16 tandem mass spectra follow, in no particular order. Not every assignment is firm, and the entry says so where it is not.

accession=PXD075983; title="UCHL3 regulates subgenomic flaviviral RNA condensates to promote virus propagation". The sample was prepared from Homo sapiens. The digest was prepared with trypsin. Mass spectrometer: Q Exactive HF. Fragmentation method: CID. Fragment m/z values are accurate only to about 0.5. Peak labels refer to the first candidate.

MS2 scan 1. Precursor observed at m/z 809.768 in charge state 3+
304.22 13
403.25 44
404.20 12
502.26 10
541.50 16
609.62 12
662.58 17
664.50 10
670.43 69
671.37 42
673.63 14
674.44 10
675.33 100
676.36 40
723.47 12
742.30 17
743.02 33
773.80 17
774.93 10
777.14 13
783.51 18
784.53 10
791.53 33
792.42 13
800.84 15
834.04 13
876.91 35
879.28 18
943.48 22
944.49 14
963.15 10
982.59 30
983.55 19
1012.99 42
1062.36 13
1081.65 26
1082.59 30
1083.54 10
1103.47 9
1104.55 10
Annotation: y2 = 304.22; y3 = 403.25; y3 iso1 = 404.20; y4 = 502.26; b7++ = 541.50; y10++ = 609.62; b9++ = 662.58; y11-H2O++ = 664.50; y6 = 670.43; y11++ = 673.63; b3 = 675.33; b3 iso1 = 676.36; b10++ = 742.30; y7 = 783.51; y7 iso1 = 784.53; y15++ = 876.91; b12++ = 879.28; y8 = 943.48; y8 iso1 = 944.49; b14++ = 963.15; b6 = 982.59; b6 iso1 = 983.55; b15++ = 1012.99; b16++ = 1062.36; b7 = 1081.65; y9 = 1103.47
Rank 1: [TMTpro]-QELPPIVQNC[Carbamidomethyl]C[Carbamidomethyl]LPAVVER as its M+1 isotope
Certainty: very high
Next best: -
Monoisotopic mass: 2425.2782 Da
From protein: Glutathione S-transferase C-terminal domain-containing protein (GSTCD, Q8NEC7)
Location: 79-96
Order not fixed by the main ion series: Q1-L3, P4-I6, P13-A14, E17-R18

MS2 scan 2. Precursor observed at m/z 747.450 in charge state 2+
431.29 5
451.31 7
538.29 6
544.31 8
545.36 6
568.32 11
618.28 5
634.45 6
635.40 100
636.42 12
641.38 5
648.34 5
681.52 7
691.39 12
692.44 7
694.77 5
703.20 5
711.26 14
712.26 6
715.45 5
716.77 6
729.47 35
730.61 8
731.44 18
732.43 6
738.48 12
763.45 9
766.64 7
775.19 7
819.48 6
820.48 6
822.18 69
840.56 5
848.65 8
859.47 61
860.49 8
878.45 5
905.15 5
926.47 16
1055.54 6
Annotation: y1 = 451.31; y2 = 538.29; b5 = 568.32; y3-NH3 = 618.28; y3 = 635.40; y3 iso1 = 636.42; y8++ = 641.38; y9++ = 691.39; b6 = 731.44; b6 iso1 = 732.43; prec-H2O++ = 738.48; y4 = 763.45; b7 = 859.47; b7 iso1 = 860.49; y5 = 926.47; y6 = 1055.54
Rank 1: IVILEYQPSK[TMTpro]
Certainty: very high
Next best: -
Monoisotopic mass: 1492.8826 Da
From protein: Splicing factor 3B subunit 3 (SF3B3, Q15393)
Location: 87-96
Order not fixed by the main ion series: none

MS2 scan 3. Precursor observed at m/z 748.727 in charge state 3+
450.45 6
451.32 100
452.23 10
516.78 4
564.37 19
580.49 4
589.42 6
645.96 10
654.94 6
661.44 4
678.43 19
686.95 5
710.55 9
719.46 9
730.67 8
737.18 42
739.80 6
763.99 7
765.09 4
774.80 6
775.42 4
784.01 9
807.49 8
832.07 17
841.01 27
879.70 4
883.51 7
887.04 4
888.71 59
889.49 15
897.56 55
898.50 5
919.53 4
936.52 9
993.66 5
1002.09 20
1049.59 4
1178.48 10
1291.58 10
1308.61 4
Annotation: y1 = 451.32; y1 iso1 = 452.23; y2 = 564.37; b11-H2O++ = 589.42; b12-H2O++ = 645.96; b12++ = 654.94; y3-NH3 = 661.44; y3 = 678.43; y9++ = 686.95; b13-H2O++ = 710.55; b13++ = 719.46; b14++ = 784.01; y4 = 807.49; b15-H2O++ = 832.07; b15++ = 841.01; y13++ = 887.04; b16-H2O++ = 888.71; b16++ = 897.56; y5-NH3 = 919.53; y5 = 936.52; y15++ = 1002.09; y6 = 1049.59; b11-NH3 = 1178.48; b12-NH3 = 1291.58; b12 = 1308.61
Rank 1: QLTEEDGVHSVIEENIK[TMTpro]
Certainty: very high
Next best: -
Monoisotopic mass: 2243.1606 Da
From protein: Acetyl-CoA carboxylase 1 (ACACA, Q13085)
Location: 2277-2293
Order not fixed by the main ion series: Q1-L2, T3-E4, E5-V8, H9-V11

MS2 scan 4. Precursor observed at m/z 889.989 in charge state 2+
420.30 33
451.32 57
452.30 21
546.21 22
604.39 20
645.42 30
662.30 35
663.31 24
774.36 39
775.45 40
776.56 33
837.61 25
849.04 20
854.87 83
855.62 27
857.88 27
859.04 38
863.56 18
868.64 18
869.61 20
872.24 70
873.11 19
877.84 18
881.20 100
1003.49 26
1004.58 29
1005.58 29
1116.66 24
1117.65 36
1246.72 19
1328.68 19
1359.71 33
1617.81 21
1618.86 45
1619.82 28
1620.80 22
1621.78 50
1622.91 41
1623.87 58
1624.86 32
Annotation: b1 = 420.30; y1 = 451.32; y1 iso1 = 452.30; b3 = 662.30; y3 = 774.36; b4 = 775.45; y5 = 1003.49; b6 = 1004.58; y6 = 1116.66
Rank 1: [TMTpro]-DLELTQC[Carbamidomethyl]YK[TMTpro] as its M+1 isotope
Certainty: high
Next best: [TMTpro]-DLELTQ[Deamidated]C[Carbamidomethyl]YK[TMTpro] [very low]
Either deamidation, or the instrument picked a heavier isotope.
Monoisotopic mass: 1776.9577 Da
From protein: A-kinase anchor protein 9 (AKAP9, Q99996)
Location: 2512-2520
Order not fixed by the main ion series: L2-E3, T5-Q6, C7-Y8

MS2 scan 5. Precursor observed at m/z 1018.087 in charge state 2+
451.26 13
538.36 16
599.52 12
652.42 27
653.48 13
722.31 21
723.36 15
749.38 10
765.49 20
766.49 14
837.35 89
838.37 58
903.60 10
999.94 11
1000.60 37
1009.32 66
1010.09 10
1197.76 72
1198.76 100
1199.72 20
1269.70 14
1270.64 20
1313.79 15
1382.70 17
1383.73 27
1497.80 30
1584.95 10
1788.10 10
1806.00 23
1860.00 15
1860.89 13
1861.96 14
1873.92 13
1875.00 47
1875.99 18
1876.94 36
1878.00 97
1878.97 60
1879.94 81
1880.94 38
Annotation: y1 = 451.26; y2 = 538.36; y5++ = 599.52; y3 = 652.42; y3 iso1 = 653.48; b4 = 722.31; y4 = 765.49; b5 = 837.35; b5 iso1 = 838.37; y5 = 1197.76; b6 = 1269.70; b7 = 1382.70
Rank 1: [TMTpro]-SNSEDK[TMTpro]LNSK[TMTpro] as its M+1 isotope
Certainty: moderate
Next best: [TMTpro]-SNSEDK[TMTpro]LN[Deamidated]SK[TMTpro] [very low]
Either deamidation, or the instrument picked a heavier isotope.
From protein: STE20-like serine/threonine-protein kinase (SLK, Q9H2G2)
Location: 370-379

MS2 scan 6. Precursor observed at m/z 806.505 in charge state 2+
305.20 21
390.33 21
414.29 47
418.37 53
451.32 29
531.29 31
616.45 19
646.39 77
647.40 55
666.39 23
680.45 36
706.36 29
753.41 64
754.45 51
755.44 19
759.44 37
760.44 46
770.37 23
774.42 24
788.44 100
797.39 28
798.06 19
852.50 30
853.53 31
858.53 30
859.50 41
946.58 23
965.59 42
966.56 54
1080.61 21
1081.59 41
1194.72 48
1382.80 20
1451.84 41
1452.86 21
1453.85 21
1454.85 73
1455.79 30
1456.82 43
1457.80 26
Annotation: a1 = 390.33; b1 = 418.37; y1 = 451.32; b2 = 531.29; b3 = 646.39; y3 = 666.39; y4 = 753.41; b4 = 759.44; y5 = 852.50; b5 = 858.53; y6 = 965.59; y7 = 1080.61
Rank 1: [TMTpro]-LIDIVSSQK[TMTpro] as its M+1 isotope
Certainty: very high
Next best: -
Monoisotopic mass: 1609.9900 Da
From protein: Serine/threonine-protein kinase Chk1 (CHEK1, O14757)
Location: 462-470
Order not fixed by the main ion series: S7-Q8

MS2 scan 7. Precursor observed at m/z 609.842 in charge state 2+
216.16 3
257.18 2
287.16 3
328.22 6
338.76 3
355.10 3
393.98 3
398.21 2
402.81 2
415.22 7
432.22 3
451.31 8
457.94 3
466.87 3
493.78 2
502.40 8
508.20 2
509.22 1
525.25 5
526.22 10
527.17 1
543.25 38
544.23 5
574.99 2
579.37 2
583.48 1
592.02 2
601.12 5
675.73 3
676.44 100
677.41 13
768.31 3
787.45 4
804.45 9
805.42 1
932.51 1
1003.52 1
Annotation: b2 = 216.16; b3 = 287.16; b4-NH3 = 398.21; y4++ = 402.81; b4 = 415.22; y1 = 451.31; y5++ = 466.87; y6++ = 502.40; b5-H2O = 525.25; b5-NH3 = 526.22; b5-NH3 iso1 = 527.17; b5 = 543.25; b5 iso1 = 544.23; y2 = 579.37; y3 = 676.44; y3 iso1 = 677.41; b7 = 768.31; y4-NH3 = 787.45; y4 = 804.45; y4 iso1 = 805.42
Rank 1: SQAQQPQK[TMTpro]
Certainty: very high
Next best: -
Monoisotopic mass: 1217.6689 Da
From protein: Protein LSM12 (LSM12, Q3MHD2)
Location: 182-189
Order not fixed by the main ion series: S1-Q2

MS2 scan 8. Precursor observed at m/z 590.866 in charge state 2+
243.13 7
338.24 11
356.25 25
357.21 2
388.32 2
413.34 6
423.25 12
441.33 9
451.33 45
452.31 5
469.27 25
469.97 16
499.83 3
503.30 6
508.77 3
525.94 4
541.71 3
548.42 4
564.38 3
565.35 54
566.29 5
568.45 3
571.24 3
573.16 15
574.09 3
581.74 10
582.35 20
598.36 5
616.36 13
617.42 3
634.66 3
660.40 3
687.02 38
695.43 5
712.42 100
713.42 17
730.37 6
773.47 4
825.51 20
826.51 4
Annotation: b2 = 243.13; b3-H2O = 338.24; b3 = 356.25; b3 iso1 = 357.21; y4++ = 413.34; a4 = 441.33; y1 = 451.33; y1 iso1 = 452.31; b4 = 469.27; y5++ = 469.97; y2-NH3 = 548.42; y2 = 565.35; y2 iso1 = 566.29; prec-H2O++ = 581.74; b5-H2O = 598.36; b5 = 616.36; b5 iso1 = 617.42; y3-NH3 = 695.43; y3 = 712.42; b6 = 730.37; y4 = 825.51; y4 iso1 = 826.51
Rank 1: ELLIFNK[TMTpro]
Certainty: very high
Next best: -
Monoisotopic mass: 1179.7188 Da
From protein: Poly [ADP-ribose] polymerase 1 (PARP1, P09874)
Location: 263-269
Order not fixed by the main ion series: E1-L2

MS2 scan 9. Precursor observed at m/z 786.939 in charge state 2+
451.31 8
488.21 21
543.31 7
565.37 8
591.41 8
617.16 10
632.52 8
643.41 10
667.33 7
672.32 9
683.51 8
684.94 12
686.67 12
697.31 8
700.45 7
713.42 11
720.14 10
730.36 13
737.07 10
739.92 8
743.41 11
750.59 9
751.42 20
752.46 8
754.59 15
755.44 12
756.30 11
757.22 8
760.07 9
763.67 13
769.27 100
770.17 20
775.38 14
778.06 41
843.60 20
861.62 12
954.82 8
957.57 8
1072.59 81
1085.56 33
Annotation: y4 = 488.21; b3 = 617.16; b4-NH3 = 713.42; y6 or b4 = 730.36; prec-H2O++ = 778.06; b5 or y7 = 843.60; b6 = 957.57; b7 = 1085.56
Rank 1: [TMTpro]-SPQLLNQPVSW
Certainty: very high
Next best: -
Monoisotopic mass: 1571.8632 Da
From protein: DNA polymerase alpha catalytic subunit (POLA1, P09884)
Location: 503-513
Order not fixed by the main ion series: S1-Q3, L4-N6, P8-W11

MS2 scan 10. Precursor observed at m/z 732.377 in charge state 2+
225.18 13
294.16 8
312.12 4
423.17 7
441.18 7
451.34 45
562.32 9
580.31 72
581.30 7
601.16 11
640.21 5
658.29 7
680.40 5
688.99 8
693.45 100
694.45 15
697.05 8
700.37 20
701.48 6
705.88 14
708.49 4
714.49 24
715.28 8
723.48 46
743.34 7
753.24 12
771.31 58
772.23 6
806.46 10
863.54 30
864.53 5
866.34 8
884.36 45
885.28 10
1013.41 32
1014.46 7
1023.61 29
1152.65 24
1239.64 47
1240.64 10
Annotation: b2 = 225.18; b3-H2O = 294.16; b3 = 312.12; b4-H2O = 423.17; b4 = 441.18; y1 = 451.34; y2-H2O = 562.32; y2 = 580.31; y2 iso1 = 581.30; b5 = 601.16; b6-H2O = 640.21; b6 = 658.29; y9++ = 688.99; y3 = 693.45; y3 iso1 = 694.45; prec-H2O++ = 723.48; a7 = 743.34; b7-H2O = 753.24; b7 = 771.31; b7 iso1 = 772.23; y4 = 806.46; y5 = 863.54; y5 iso1 = 864.53; b8-H2O = 866.34; b8 = 884.36; b8 iso1 = 885.28; b9 = 1013.41; b9 iso1 = 1014.46; y6 = 1023.61; y7 = 1152.65; y8 = 1239.64; y8 iso1 = 1240.64
Rank 1: SHSEC[Carbamidomethyl]GIIEK[TMTpro]
Certainty: very high
Next best: -
Monoisotopic mass: 1462.7411 Da
From protein: Probable ATP-dependent RNA helicase DDX20 (DDX20, Q9UHI6)
Location: 520-529
Order not fixed by the main ion series: none

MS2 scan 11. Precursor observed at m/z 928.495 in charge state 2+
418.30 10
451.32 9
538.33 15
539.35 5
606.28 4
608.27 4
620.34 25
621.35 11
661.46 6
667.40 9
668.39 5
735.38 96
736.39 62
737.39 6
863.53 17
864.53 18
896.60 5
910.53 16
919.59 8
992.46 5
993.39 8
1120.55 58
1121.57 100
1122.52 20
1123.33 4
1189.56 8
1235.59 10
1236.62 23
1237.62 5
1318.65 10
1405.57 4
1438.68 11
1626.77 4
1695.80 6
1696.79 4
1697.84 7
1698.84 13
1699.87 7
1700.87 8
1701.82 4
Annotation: b1 = 418.30; y1 = 451.32; y2 = 538.33; y2 iso1 = 539.35; b3 = 620.34; b3 iso1 = 621.35; y3 = 667.40; b4 = 735.38; y5 = 863.53; b6 = 992.46; y7 = 1120.55; y8 = 1235.59
Rank 1: [TMTpro]-LSDDPC[Carbamidomethyl]PVESK[TMTpro] as its M+1 isotope
Certainty: very high
Next best: -
Monoisotopic mass: 1853.9690 Da
From protein: Mediator of RNA polymerase II transcription subunit 14 (MED14, O60244)
Location: 616-626
Order not fixed by the main ion series: S2-D3, P5-C6, P7-V8

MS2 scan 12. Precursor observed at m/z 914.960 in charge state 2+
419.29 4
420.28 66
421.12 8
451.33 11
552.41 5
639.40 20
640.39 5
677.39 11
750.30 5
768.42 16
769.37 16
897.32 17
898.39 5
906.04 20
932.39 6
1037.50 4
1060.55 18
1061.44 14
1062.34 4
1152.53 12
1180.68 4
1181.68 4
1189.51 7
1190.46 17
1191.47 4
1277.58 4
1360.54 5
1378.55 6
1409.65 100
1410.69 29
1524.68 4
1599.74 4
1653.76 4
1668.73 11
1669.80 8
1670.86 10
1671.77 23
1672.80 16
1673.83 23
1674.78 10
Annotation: b1 = 420.28; b1 iso1 = 421.12; y1 = 451.33; y2 = 552.41; y3 = 639.40; y4-H2O = 750.30; y4 = 768.42; b4 = 769.37; y5 = 897.32; y5 iso1 = 898.39; prec-H2O++ = 906.04; b5 = 932.39; y6 = 1060.55; y7 = 1189.51; b7 = 1190.46; b7 iso1 = 1191.47; b8 = 1277.58; b9-H2O = 1360.54; b9 = 1378.55; y9 = 1409.65; y9 iso1 = 1410.69
Rank 1: [TMTpro]-N[Deamidated]GYEYEESTK[TMTpro]
Certainty: high
Next best: -
Monoisotopic mass: 1827.9024 Da
From protein: WD repeat and HMG-box DNA-binding protein 1 (WDHD1, O75717)
Location: 745-754
Order not fixed by the main ion series: G2-Y3

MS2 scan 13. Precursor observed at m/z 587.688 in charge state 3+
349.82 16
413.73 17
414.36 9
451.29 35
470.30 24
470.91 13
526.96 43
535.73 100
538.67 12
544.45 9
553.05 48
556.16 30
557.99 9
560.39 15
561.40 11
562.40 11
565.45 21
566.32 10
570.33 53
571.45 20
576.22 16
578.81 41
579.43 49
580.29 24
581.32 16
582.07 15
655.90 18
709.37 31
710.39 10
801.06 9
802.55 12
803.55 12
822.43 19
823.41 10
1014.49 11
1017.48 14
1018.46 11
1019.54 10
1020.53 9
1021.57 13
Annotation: b3++ = 349.82; b4++ = 413.73; y1 = 451.29; b5++ = 470.30; b6++ = 526.96; b2 = 570.33; b2 iso1 = 571.45; y2 = 580.29; b8++ or y8-H2O++ = 655.90; y3 = 709.37; y3 iso1 = 710.39; y4 = 822.43; y4 iso1 = 823.41
Rank 1: K[TMTpro]HQQLLEEK[TMTpro]
Certainty: moderate
Next best: [TMTpro]-KHQQLLEEK[TMTpro] [very low]
Same sequence; the site is what is uncertain.
From protein: Myosin-10 (MYH10, P35580)
Location: 881-889

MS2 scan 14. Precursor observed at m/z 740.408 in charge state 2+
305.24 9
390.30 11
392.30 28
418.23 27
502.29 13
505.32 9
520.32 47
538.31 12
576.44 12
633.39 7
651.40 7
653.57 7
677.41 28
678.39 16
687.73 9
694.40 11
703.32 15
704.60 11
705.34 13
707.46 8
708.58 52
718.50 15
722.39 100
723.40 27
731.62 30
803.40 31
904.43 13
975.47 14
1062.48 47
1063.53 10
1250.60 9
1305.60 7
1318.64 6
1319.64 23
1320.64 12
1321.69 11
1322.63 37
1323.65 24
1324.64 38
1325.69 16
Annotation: a1 = 390.30; b1 = 418.23; b2 = 505.32; b3 = 576.44; b4 = 677.41; b4 iso1 = 678.39; prec-H2O++ = 731.62; y9 = 803.40; y10 = 904.43; y11 = 975.47; y12 = 1062.48; y12 iso1 = 1063.53; b12 = 1305.60
Rank 1: [TMTpro]-LSATPSSGASAAR
Certainty: high
Next best: -
Monoisotopic mass: 1478.8014 Da
From protein: Death-inducer obliterator 1 (DIDO1, Q9BTC0)
Location: 600-612
Order not fixed by the main ion series: P5-A12

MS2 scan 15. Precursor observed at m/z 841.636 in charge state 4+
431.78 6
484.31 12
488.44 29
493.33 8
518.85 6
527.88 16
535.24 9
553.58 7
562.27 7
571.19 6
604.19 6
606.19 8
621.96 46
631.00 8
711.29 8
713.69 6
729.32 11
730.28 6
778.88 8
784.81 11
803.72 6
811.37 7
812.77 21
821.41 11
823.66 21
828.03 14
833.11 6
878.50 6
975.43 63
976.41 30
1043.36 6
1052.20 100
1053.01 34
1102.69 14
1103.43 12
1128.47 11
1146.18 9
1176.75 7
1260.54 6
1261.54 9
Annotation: y10++ = 488.44; b2 = 493.33; y5 = 535.24; b3-H2O = 562.27; y6 = 606.19; y17++ = 803.72; b6 = 811.37; y8 = 821.41; y9 = 878.50; y10 = 975.43; y10 iso1 = 976.41; y22++ = 1052.20; y23++ = 1102.69; y11 = 1103.43; y24++ = 1146.18; b11 = 1260.54
Rank 1: [TMTpro]-TSSGSSSSSSTPSSQPSSQGGSQPGSQAGSSER as its M+1 isotope
Certainty: high
Next best: -
Monoisotopic mass: 3361.5063 Da
From protein: TRAF2 and NCK-interacting protein kinase (TNIK, Q9UKE5)
Location: 725-757
Order not fixed by the main ion series: T1-S2, S3-S6, P12-P16, S17-S22, S26-Q27, G29-R33

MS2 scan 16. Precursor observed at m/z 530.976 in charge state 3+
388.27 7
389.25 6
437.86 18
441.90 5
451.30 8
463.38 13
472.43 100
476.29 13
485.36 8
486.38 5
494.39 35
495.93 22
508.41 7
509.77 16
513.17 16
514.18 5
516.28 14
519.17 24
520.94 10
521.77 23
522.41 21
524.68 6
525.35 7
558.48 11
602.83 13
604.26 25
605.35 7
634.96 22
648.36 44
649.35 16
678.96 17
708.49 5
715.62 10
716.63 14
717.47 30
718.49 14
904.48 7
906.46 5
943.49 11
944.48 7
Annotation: b5++ = 437.86; y8-H2O++ = 463.38; y8++ = 472.43; y4 = 476.29; b6-H2O++ = 485.36; b6++ = 494.39; b2-H2O = 516.28; b7++ = 558.48; y5 = 604.26; y5 iso1 = 605.35; b3 = 648.36; b3 iso1 = 649.35; y6 = 717.47; y6 iso1 = 718.49; y8 = 943.49; y8 iso1 = 944.48
Rank 1: K[TMTpro]TNPEIQSTLR
Certainty: high
Next best: -
Monoisotopic mass: 1589.9062 Da
From protein: Caspase-14 (CASP14, P31944)
Location: 226-236
Order not fixed by the main ion series: K1-N3, P4-E5, S8-R11